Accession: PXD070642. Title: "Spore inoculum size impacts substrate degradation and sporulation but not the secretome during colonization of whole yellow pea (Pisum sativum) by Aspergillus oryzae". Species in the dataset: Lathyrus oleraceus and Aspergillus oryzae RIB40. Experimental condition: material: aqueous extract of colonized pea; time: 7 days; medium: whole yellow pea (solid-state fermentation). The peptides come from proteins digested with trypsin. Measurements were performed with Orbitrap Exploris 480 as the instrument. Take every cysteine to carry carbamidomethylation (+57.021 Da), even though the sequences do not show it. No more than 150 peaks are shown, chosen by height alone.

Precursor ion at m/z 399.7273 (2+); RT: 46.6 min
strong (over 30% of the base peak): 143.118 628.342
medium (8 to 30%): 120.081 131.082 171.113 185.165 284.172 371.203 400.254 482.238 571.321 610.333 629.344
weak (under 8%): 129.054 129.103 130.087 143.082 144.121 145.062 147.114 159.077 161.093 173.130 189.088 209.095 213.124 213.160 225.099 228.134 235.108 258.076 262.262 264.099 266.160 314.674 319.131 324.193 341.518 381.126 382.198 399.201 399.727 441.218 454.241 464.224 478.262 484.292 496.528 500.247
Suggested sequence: GLGSISHK, probability 0.99
Calculated monoisotopic mass: 797.4396 Da
Mass error: +0.6 ppm
Matched intensity: 62%
Taxon: Aspergillus oryzae
Termini: one end was not made by the enzyme
Peak assignments:
129.10 → y1-H2O
130.09 → y1-NH3
143.12 → a2
144.12 → a2 M+1
145.06 → internal GS
147.11 → y1
171.11 → b2
225.10 → internal SH
228.13 → b3
266.16 → y2-H2O
284.17 → y2
314.67 → y6++
371.20 → y3
399.73 → prec++
484.29 → y4
571.32 → y5
610.33 → y6-H2O
628.34 → y6
629.34 → y6 M+1